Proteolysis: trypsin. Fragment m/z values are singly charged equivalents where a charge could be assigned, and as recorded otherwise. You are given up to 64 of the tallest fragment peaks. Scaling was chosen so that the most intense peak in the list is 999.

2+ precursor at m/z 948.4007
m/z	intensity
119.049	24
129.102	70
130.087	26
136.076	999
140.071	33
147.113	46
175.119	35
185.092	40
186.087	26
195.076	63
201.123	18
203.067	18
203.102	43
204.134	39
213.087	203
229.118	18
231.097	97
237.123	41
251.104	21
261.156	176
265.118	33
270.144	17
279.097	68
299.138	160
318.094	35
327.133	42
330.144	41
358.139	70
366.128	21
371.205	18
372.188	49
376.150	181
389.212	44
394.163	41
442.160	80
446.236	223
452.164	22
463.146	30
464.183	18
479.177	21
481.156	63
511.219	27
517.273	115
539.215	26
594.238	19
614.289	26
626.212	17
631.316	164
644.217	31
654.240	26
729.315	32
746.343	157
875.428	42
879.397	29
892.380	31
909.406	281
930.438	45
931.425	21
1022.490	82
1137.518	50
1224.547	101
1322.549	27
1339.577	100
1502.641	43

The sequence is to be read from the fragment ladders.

The precursor's neutral mass is 1894.787 Da, given m/z 948.4007 and charge 2+.

y series (read from the C-terminus; start 19.018, water plus a proton):
y1 147.113: +128.095 = K
y2 204.134: +57.021 = G
y3 261.156: +57.022 = G
y4 389.212: +128.056 = Q
y5 446.236: +57.024 = G
y6 517.273: +71.037 = A
y7 631.316: +114.043 = N
y8 746.343: +115.027 = D
y9 909.406: +163.063 = Y
y10 1022.490: +113.084 = L/I
y11 1137.518: +115.028 = D
y12 1224.547: +87.029 = S
y13 1339.577: +115.030 = D
y14 1502.641: +163.064 = Y
End of the y ladder to MH+: 393.15 = an unresolved gap

Reading from the N-terminal end, the b series starts at a proton (1.007):
b2 231.097: +230.090 = a gap that could be E + T, or M + V
b3 394.163: +163.066 = Y

The steps fix [gap 230.090]YYDSDLYDNAGQGGK, where a mass stands for residues that they leave open. L is written for L/I.

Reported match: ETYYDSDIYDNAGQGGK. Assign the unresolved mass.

- ET: calculated 230.090, observed 230.090
Total: 1894.786 Da calculated, 1894.787 Da from the precursor.

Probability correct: 0.99
Assignments: y1-H2O+ (129.102) | y1-NH3+ (130.087) | imm(Y) (136.076) | y1+ (147.113) | NA internal (186.087) | DI-CO internal (201.123) | DS internal (203.067) | a2+ (203.102) | y2+ (204.134) | b2-H2O+ (213.087) | DI internal (229.118) | b2+ (231.097) | TY-CO internal (237.123) | YD-CO internal (251.104) | y3+ (261.156) | TY internal (265.118) | YD internal (279.097) | YY-CO internal (299.138) | DSD internal (318.094) | YY internal (327.133) | YDS internal (366.128) | y4-H2O+ (371.205) | y4-NH3+ (372.188) | b3-H2O+ (376.150) | y4+ (389.212) | b3+ (394.163) | YYD internal (442.160) | y5+ (446.236) | YDSD internal (481.156) | y6+ (517.273) | b4-H2O+ (539.215) | y7-NH3+ (614.289) | y7+ (631.316) | b5-H2O+ (654.240) | y8-NH3+ (729.315) | y8+ (746.343) | y9-NH3+ (892.380) | y9+ (909.406) | y10+ (1022.490) | y11+ (1137.518) | y12+ (1224.547) | y13-NH3+ (1322.549) | y13+ (1339.577) | y14+ (1502.641)